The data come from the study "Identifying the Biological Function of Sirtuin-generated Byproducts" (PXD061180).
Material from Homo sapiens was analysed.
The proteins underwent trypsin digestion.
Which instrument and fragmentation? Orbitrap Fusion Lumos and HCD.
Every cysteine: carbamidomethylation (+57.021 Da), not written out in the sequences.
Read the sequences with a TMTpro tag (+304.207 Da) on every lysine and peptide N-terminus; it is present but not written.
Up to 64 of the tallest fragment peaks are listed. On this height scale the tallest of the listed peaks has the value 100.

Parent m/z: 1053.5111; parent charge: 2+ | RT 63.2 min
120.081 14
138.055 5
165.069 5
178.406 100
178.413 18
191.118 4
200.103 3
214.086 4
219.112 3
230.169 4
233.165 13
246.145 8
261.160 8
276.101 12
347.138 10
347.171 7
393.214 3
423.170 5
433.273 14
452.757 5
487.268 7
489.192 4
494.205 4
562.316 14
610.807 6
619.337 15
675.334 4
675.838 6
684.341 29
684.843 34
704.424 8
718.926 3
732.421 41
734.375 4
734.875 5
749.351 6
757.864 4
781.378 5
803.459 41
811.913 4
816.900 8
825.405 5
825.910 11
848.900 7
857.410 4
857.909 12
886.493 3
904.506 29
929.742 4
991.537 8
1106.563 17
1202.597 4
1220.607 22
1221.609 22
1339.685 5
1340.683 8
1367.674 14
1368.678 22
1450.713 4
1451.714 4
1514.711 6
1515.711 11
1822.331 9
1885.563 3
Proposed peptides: {"QEGIATSDNFM(ox)QAFLN": "confident"}
Modified residues: oxidation on M11
Elemental formula: C85[13C]7H141N21[15N]2O31S
Calculated mass: 2105.0060 Da
Error: +0.8 ppm
Share of listed intensity explained: 48%
Protein: Eukaryotic translation initiation factor 4 gamma 2 (EIF4G2, P78344)
Taxon: Homo sapiens
Peptide ends: one end was not made by the enzyme
Order not shown by the fragments: Q12-A13, L15-N16
Ion assignments:
120.081 14 immonium F
138.055 5 ?
165.069 5 ?
178.406 100 ?
178.413 18 ?
191.118 4 ?
200.103 3 ?
214.086 4 ?
219.112 3 ?
230.169 4 ?
233.165 13 ?
246.145 8 y2
261.160 8 ?
276.101 12 ?
347.138 10 internal-M(ox)QA
347.171 7 internal-QAF
393.214 3 y3
423.170 5 internal-FM(ox)Q
433.273 14 b1
452.757 5 ?
487.268 7 ?
489.192 4 ?
494.205 4 internal-FM(ox)QA
562.316 14 b2
610.807 6 ?
619.337 15 b3
675.334 4 ?
675.838 6 ?
684.341 29 ?
684.843 34 ?
704.424 8 a4
718.926 3 ?
732.421 41 b4
734.375 4 ?
734.875 5 ?
749.351 6 ?
757.864 4 ?
781.378 5 ?
803.459 41 b5
811.913 4 ?
816.900 8 ?
825.405 5 ?
825.910 11 ?
848.900 7 ?
857.410 4 ?
857.909 12 ?
886.493 3 b6-H2O
904.506 29 b6
929.742 4 ?
991.537 8 b7
1106.563 17 b8
1202.597 4 b9-H2O
1220.607 22 b9
1221.609 22 b9 13C
1339.685 5 a10
1340.683 8 a10 13C
1367.674 14 b10
1368.678 22 b10 13C
1450.713 4 b11-CH4SO
1451.714 4 b11-CH4SO 13C
1514.711 6 b11
1515.711 11 ?
1822.331 9 ?
1885.563 3 ?